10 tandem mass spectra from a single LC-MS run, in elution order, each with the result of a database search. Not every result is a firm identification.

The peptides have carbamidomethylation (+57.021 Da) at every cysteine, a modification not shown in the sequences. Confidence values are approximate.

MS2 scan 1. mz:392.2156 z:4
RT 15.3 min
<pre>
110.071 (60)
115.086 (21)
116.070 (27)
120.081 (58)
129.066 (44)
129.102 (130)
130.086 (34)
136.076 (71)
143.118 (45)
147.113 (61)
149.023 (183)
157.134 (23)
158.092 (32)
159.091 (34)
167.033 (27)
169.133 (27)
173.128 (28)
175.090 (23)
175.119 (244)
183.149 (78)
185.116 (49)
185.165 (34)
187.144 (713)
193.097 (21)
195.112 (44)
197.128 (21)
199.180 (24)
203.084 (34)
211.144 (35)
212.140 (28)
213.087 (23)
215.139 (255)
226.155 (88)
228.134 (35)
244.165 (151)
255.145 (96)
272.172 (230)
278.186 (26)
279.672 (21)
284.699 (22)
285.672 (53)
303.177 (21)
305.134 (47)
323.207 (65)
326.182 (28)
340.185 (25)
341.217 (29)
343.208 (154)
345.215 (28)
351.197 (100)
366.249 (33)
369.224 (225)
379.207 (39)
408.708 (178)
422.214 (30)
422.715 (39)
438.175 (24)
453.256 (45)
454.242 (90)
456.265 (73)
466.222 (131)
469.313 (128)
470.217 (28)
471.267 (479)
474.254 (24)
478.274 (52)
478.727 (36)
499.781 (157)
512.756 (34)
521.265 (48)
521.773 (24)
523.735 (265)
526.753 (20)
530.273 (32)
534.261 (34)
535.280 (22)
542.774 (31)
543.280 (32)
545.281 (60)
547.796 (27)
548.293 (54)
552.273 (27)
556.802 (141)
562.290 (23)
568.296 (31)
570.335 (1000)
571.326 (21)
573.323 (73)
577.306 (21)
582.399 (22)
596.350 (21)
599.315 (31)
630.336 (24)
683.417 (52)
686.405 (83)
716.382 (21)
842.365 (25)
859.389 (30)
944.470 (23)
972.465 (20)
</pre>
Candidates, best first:
1) KPPMNSMR(me2)GGLPPR (0.85)
Mass error: +0.2 ppm
Backbone bonds with an ion: 10 of 13
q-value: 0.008
Source protein: RNA-binding protein EWS (EWSR1, Q01844)
Taxon: Homo sapiens
Ions assigned: [(158.092, "y1-NH3"), (175.119, "y1"), (185.116, "y3(2+)"), (226.155, "b2"), (228.134, "internal GGL"), (255.145, "y2-NH3"), (272.172, "y2"), (323.207, "b3"), (369.224, "y3"), (456.265, "y8(2+)"), (499.781, "y9(2+)"), (534.261, "b10-NH3(2+)"), (542.774, "b10(2+)"), (543.280, "b10(2+)+i"), (547.796, "y10-H2O(2+)"), (548.293, "y10-NH3(2+)"), (556.802, "y10(2+)"), (568.296, "b5"), (596.350, "y6"), (599.315, "b11(2+)")]

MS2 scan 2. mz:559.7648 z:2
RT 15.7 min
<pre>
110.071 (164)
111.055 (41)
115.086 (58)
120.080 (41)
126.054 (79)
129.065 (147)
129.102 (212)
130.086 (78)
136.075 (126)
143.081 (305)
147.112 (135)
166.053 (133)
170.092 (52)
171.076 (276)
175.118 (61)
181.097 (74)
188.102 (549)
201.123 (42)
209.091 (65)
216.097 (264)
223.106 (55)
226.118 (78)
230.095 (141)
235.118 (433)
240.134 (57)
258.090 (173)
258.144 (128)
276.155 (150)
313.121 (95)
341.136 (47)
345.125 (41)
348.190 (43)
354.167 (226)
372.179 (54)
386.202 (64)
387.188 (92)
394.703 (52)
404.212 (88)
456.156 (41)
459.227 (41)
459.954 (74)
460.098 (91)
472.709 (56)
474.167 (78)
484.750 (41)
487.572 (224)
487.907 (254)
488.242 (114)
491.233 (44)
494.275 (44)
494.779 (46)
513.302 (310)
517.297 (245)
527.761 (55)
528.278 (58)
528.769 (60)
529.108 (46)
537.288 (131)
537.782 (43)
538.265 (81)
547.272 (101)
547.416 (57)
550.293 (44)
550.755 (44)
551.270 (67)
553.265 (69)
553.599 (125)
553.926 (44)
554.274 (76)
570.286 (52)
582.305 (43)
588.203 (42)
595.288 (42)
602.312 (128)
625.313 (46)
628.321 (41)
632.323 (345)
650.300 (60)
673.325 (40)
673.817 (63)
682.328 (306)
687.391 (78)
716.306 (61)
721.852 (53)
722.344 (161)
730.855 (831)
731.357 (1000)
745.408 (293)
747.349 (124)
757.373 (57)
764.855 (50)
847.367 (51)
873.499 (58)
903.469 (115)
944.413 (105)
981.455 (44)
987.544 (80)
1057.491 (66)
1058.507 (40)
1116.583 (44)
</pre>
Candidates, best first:
1) HPHPHLSFM(ox) (0.70)
Ions assigned: [(110.071, "immonium H"), (120.080, "immonium F"), (166.053, "y1"), (235.118, "b2"), (313.121, "y2"), (354.167, "b3-H2O"), (372.179, "b3"), (394.703, "b7-H2O(2+)"), (491.233, "y8(2+)"), (527.761, "prec-CH4SO(2+)"), (550.755, "prec-H2O(2+)"), (650.300, "y5"), (747.349, "y6"), (981.455, "y8")]

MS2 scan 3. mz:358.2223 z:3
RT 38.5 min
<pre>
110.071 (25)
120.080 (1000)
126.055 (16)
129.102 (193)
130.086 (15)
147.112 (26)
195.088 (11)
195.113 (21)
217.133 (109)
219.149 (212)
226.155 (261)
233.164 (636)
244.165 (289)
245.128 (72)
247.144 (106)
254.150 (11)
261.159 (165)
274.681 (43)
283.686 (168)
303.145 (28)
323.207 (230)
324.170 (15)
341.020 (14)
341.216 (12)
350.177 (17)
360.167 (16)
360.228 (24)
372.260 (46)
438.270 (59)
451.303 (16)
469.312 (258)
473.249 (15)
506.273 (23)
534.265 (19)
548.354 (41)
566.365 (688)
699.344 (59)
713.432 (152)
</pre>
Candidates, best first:
1) VFLFPPKPK (0.50)
2) VFIFPPKPK (0.50)
Ions assigned (best match): [(120.080, "immonium F"), (129.102, "y1-H2O"), (130.086, "y1-NH3"), (147.112, "y1"), (195.113, "internal PP"), (217.133, "internal FP-CO"), (219.149, "a2"), (226.155, "y2-H2O"), (233.164, "internal FL-CO"), (244.165, "y2"), (245.128, "internal FP"), (247.144, "b2"), (261.159, "internal FL"), (283.686, "y5(2+)"), (323.207, "internal PPK"), (360.228, "b3"), (372.260, "y3"), (451.303, "y4-H2O"), (469.312, "y4"), (566.365, "y5"), (713.432, "y6")]

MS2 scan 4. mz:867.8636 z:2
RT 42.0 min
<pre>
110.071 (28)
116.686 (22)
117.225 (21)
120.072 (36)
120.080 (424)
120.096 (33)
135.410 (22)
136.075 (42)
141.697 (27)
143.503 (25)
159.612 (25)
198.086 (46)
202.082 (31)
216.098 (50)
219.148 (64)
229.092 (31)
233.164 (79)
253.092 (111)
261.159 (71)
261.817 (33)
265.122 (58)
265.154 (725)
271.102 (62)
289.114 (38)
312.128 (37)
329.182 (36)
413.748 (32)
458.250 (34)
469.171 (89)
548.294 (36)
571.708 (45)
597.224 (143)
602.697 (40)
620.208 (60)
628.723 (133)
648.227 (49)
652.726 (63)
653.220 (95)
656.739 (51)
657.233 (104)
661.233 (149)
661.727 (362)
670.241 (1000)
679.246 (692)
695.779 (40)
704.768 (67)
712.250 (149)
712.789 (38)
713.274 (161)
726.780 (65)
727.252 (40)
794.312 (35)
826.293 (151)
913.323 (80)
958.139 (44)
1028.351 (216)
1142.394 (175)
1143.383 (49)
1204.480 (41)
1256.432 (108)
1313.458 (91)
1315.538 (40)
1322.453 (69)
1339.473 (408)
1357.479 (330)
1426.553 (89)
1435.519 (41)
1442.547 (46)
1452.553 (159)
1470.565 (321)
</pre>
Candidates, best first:
1) HDSEQDNSDNNTIFV (0.99)
Mass error: -0.1 ppm
Backbone bonds with an ion: 11 of 14
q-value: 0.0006
Source protein: RNA-binding protein FUS (FUS, P35637)
Taxon: Homo sapiens
Ions assigned: [(110.071, "immonium H"), (120.080, "immonium F"), (198.086, "internal NT-H2O"), (202.082, "internal NS"), (216.098, "internal NT"), (229.092, "internal NN"), (233.164, "internal IF-CO"), (253.092, "b2"), (261.159, "internal IF"), (265.154, "y2"), (312.128, "a3"), (329.182, "internal NTI"), (469.171, "b4"), (597.224, "b5"), (620.208, "b11-NH3(2+)"), (628.723, "b11(2+)"), (670.241, "b12-H2O(2+)"), (679.246, "b12(2+)"), (712.250, "b6"), (726.780, "b13-H2O(2+)"), (826.293, "b7"), (913.323, "b8"), (1028.351, "b9"), (1142.394, "b10"), (1256.432, "b11"), (1339.473, "b12-H2O"), (1357.479, "b12"), (1452.553, "b13-H2O"), (1470.565, "b13")]

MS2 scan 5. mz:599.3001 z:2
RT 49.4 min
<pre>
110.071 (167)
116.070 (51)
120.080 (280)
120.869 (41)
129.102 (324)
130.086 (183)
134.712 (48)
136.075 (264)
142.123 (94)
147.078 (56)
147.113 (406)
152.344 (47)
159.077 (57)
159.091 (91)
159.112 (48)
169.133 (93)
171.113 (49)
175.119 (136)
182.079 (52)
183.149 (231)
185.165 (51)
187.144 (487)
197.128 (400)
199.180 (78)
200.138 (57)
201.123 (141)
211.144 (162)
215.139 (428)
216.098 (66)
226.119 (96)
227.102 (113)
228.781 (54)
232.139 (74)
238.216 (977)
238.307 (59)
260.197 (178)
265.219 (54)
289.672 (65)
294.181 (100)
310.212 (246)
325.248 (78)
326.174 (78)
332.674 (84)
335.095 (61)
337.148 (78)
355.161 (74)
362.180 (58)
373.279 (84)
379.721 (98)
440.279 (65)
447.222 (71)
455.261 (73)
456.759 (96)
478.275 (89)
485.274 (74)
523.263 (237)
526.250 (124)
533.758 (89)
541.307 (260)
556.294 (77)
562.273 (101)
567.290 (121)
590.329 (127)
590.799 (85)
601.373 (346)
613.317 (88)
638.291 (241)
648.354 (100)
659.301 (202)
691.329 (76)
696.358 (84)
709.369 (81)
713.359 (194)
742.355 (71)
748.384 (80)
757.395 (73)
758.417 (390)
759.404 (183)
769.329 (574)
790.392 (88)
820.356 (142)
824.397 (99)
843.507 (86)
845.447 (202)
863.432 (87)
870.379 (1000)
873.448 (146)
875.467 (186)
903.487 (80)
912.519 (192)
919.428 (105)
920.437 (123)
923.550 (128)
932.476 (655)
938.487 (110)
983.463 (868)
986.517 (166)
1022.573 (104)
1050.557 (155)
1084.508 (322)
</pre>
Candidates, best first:
1) ITLTMDYQGR (0.99)
Mass error: -0.3 ppm
Backbone bonds with an ion: 8 of 9
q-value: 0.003
Source protein: Heterogeneous nuclear ribonucleoprotein H3 (HNRNPH3, P31942)
Taxon: Homo sapiens
Ions assigned: [(136.075, "immonium Y"), (175.119, "y1"), (187.144, "a2"), (197.128, "b2-H2O"), (215.139, "b2"), (232.139, "y2"), (310.212, "b3-H2O"), (523.263, "y4"), (533.758, "y9-H2O(2+)"), (638.291, "y5"), (769.329, "y6"), (870.379, "y7"), (983.463, "y8"), (1084.508, "y9")]

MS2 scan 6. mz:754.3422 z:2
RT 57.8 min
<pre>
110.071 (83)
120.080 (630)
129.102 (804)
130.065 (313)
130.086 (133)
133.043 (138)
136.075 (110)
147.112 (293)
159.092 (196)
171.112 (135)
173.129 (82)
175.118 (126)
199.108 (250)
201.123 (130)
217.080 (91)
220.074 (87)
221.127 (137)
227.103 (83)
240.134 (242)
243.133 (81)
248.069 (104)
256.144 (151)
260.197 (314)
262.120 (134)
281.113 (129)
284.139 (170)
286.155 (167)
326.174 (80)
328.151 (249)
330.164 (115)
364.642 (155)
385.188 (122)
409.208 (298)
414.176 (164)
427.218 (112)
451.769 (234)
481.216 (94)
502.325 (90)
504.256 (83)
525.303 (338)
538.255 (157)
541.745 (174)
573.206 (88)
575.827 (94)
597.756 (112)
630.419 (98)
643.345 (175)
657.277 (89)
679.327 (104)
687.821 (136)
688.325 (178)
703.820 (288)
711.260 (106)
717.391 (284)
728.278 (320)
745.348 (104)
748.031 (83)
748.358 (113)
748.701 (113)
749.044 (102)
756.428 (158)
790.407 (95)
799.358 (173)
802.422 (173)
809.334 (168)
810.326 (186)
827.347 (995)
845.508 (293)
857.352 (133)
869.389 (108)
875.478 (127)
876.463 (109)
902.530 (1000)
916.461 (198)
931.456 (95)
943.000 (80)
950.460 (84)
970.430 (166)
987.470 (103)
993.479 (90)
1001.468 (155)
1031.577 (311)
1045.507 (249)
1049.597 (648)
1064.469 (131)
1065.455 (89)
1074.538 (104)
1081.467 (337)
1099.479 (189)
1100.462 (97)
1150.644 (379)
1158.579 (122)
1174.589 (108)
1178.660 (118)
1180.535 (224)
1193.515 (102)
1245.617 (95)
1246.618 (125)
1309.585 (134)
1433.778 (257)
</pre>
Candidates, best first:
1) TPEVDDEALEKFD (0.99)
Mass error: -1.8 ppm
Backbone bonds with an ion: 10 of 12
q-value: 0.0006
Source protein: Beta-lactoglobulin (LGB, P02754)
Taxon: Bos taurus
Ions assigned: [(120.080, "immonium F"), (171.112, "a2"), (199.108, "b2"), (281.113, "y2"), (328.151, "b3"), (409.208, "y3"), (427.218, "b4"), (538.255, "y4"), (657.277, "b6"), (687.821, "b12(2+)"), (688.325, "b12(2+)+i"), (703.820, "y12(2+)"), (857.352, "b8"), (970.430, "b9"), (1081.467, "y9"), (1099.479, "b10"), (1180.535, "y10"), (1309.585, "y11")]

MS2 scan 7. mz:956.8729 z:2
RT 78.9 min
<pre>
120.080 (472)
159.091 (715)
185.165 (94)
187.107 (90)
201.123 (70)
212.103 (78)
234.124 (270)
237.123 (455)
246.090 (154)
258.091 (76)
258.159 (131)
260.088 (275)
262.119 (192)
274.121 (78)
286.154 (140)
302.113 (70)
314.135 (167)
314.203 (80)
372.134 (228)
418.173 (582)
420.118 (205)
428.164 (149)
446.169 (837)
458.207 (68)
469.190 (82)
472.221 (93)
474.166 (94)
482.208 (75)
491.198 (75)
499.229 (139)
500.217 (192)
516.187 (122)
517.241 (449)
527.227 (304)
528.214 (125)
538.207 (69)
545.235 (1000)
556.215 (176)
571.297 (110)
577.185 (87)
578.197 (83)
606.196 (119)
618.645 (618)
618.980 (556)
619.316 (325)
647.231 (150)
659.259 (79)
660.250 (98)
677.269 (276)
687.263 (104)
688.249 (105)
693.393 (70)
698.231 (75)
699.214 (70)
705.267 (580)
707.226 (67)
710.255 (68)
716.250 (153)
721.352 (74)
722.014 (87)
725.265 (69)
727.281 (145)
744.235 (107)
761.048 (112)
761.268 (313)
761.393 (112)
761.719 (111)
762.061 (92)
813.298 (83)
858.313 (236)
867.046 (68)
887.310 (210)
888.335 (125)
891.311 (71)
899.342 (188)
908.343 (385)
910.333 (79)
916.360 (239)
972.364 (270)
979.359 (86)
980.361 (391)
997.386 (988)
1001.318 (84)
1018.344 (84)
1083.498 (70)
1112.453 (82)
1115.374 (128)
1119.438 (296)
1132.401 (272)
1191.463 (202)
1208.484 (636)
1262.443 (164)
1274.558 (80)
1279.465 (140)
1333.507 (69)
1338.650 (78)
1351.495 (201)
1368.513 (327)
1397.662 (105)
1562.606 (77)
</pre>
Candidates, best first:
1) SGDWVCPNPSCGNMNFA (0.99)
Mass error: -1.4 ppm
Backbone bonds with an ion: 8 of 16
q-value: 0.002
Source protein: TATA-binding protein-associated factor 2N (TAF15, Q92804)
Taxon: Homo sapiens
Ions assigned: [(120.080, "immonium F"), (159.091, "immonium W"), (212.103, "internal PN"), (234.124, "internal NF-CO"), (237.123, "y2"), (246.090, "internal NM"), (258.091, "internal CP"), (258.159, "internal WV-CO"), (260.088, "b3"), (262.119, "internal NF"), (274.121, "internal DW-CO"), (286.154, "internal WV"), (302.113, "internal DW"), (372.134, "internal CPN"), (418.173, "a4"), (446.169, "b4"), (458.207, "internal GDWV"), (469.190, "internal CPNP"), (482.208, "y4"), (516.187, "internal PSCGN"), (517.241, "a5"), (527.227, "b5-H2O"), (545.235, "b5"), (556.215, "internal PNPSC"), (647.231, "internal PSCGNM"), (677.269, "a6"), (705.267, "b6"), (813.298, "y7"), (899.342, "b8-NH3"), (916.360, "b8"), (980.361, "y9-NH3"), (997.386, "y9"), (1191.463, "y11-NH3"), (1208.484, "y11"), (1351.495, "y12-NH3"), (1368.513, "y12")]

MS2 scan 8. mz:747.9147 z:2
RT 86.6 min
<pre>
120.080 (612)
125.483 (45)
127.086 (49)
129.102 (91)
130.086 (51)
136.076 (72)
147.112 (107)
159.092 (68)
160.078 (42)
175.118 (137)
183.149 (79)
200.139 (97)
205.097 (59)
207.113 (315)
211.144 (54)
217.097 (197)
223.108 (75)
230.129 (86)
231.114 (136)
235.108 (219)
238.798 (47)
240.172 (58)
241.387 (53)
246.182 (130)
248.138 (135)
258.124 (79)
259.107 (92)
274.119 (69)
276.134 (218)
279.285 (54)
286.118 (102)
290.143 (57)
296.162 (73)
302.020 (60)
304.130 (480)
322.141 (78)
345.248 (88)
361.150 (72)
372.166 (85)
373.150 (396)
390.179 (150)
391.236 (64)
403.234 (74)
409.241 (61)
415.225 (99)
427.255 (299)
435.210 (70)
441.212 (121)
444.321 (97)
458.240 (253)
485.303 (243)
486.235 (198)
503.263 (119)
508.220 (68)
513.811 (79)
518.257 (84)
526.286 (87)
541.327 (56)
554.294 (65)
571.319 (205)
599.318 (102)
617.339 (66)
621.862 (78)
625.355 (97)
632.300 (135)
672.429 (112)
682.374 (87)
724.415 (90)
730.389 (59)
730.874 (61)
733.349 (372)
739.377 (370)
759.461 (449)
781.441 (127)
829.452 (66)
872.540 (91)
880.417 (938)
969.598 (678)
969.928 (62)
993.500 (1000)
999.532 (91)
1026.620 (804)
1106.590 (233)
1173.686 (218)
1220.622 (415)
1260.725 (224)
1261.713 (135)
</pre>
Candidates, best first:
1) FSSFGPISEVVVVK (0.99)
Mass error: +1.2 ppm
Backbone bonds with an ion: 11 of 13
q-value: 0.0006
Source protein: RNA-binding protein 3 (RBM3, P98179)
Taxon: Homo sapiens
Ions assigned: [(120.080, "immonium F"), (129.102, "y1-H2O"), (130.086, "y1-NH3"), (147.112, "y1"), (207.113, "a2"), (217.097, "b2-H2O"), (235.108, "b2"), (246.182, "y2"), (304.130, "b3-H2O"), (322.141, "b3"), (345.248, "y3"), (427.255, "internal EVVV"), (444.321, "y4"), (485.303, "y9(2+)"), (508.220, "b5-H2O"), (513.811, "y10(2+)"), (526.286, "internal PISEV"), (621.862, "y12-H2O(2+)"), (625.355, "internal PISEVV"), (672.429, "y6"), (759.461, "y7"), (872.540, "y8"), (969.598, "y9"), (1026.620, "y10"), (1173.686, "y11"), (1260.725, "y12")]

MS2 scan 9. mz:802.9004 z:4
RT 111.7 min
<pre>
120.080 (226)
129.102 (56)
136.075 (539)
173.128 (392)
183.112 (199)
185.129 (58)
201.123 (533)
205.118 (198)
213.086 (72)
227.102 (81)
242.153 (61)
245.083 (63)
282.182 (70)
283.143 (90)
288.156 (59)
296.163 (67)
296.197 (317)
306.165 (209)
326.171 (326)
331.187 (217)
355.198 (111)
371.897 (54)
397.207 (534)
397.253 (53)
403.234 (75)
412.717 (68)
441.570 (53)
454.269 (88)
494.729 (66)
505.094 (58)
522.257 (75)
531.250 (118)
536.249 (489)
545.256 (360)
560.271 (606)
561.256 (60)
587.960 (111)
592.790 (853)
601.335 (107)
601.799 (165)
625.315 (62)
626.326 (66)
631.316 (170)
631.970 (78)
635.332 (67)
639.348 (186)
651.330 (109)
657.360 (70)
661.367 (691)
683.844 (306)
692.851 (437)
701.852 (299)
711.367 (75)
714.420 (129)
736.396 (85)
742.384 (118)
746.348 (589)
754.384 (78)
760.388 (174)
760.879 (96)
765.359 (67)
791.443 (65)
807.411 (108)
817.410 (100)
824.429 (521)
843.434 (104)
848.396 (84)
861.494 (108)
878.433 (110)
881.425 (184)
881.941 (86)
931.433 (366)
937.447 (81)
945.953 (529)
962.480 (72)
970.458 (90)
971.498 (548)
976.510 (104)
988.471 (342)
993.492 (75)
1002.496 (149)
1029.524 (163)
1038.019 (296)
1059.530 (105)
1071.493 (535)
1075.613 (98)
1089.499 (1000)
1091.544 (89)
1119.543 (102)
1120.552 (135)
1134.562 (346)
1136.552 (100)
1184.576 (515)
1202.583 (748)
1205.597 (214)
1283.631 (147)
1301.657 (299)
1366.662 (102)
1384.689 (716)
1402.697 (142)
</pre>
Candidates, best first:
1) EGIHAQ(deam)QKEPMIGVNQELAYFYPELFR (0.40)
2) EGIHAQQ(deam)KEPMIGVNQELAYFYPELFR (0.40)
Ions assigned (best match): [(120.080, "immonium F"), (136.075, "immonium Y"), (331.187, "y5(2+)"), (355.198, "internal KEP"), (412.717, "y6(2+)"), (560.271, "b10(2+)"), (587.960, "b16(3+)"), (651.330, "y10-NH3(2+)"), (661.367, "y5"), (760.388, "b14(2+)"), (765.359, "b7"), (807.411, "y6-NH3"), (817.410, "b15(2+)"), (824.429, "y6"), (881.425, "b16(2+)"), (937.447, "b17-NH3(2+)"), (945.953, "b17(2+)"), (971.498, "y7"), (993.492, "b18-H2O(2+)"), (1002.496, "b18(2+)"), (1038.019, "b19(2+)"), (1091.544, "a10"), (1119.543, "b10"), (1120.552, "b10+i"), (1134.562, "y8"), (1184.576, "b21-NH3(2+)"), (1205.597, "y9"), (1301.657, "y10-NH3")]

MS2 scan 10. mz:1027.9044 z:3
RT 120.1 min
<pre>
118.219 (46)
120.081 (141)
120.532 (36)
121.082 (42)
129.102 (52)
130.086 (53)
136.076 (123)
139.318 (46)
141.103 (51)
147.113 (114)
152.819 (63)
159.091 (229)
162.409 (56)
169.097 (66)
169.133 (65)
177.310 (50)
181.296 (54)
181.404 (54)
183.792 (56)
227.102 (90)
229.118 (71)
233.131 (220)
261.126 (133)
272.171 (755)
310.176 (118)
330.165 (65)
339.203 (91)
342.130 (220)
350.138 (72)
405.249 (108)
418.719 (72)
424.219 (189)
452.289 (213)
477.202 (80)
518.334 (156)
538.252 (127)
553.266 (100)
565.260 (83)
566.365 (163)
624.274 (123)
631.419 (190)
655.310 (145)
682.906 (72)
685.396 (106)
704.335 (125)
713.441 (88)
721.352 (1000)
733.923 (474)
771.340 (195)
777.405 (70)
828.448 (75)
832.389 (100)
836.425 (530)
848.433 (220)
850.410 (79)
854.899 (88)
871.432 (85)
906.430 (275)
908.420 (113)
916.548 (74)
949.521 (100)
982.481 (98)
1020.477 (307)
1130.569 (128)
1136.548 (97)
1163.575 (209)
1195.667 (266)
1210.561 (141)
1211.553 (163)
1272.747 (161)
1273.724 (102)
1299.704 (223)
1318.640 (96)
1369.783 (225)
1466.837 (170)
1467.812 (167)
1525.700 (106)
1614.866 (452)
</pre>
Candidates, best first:
1) GPALLPPPPQM(ox)LAPAFPPPLLLPPPTGDPR picked at isotope +1 (0.65)
2) GPALLPPPP(ox)QMLAPAFPPPLLLPPPTGDPR picked at isotope +1 (0.05)
3) GPALLP(ox)PPPQMLAPAFPPPLLLPPPTGDPR picked at isotope +1 (0.05)
4) GPALLPP(ox)PPQMLAPAFPPPLLLPPPTGDPR picked at isotope +1 (0.05)
Source protein: Proline-rich protein PRCC (PRCC, Q92733)
Taxon: Homo sapiens
Ions assigned (best match): [(120.081, "immonium F"), (141.103, "internal PA-CO"), (169.097, "internal PA"), (233.131, "internal M(ox)L-CO"), (261.126, "internal M(ox)L"), (272.171, "y2"), (339.203, "b4"), (405.249, "internal LPPP"), (418.719, "y8(2+)"), (452.289, "b5"), (518.334, "internal PPPLL"), (565.260, "internal PPPTGD"), (631.419, "internal PPPLLL"), (685.396, "y13(2+)"), (721.352, "y7-H2O"), (733.923, "y14(2+)"), (836.425, "y8"), (949.521, "y9"), (1272.747, "y12"), (1299.704, "b13"), (1369.783, "y13"), (1466.837, "y14"), (1467.812, "b15"), (1614.866, "b16")]

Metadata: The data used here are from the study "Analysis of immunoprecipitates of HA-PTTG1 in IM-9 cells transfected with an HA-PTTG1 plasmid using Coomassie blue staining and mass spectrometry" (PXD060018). The sample was sourced from Homo sapiens. The study identifies proteins interacting with PTTG1 in the myeloma cell line IM-9. Sample details: strain: IM-9; material: cells; genotype: overexpression of HA-PTTG1; treatment: anti-HA immunoprecipitation (bait HA-PTTG1); extract: anti-HA agarose immunoprecipitate, SDS-PAGE gel bands. Peptides were produced with trypsin as the protease. Spectra were acquired by HCD fragmentation; the instrument was LTQ Orbitrap.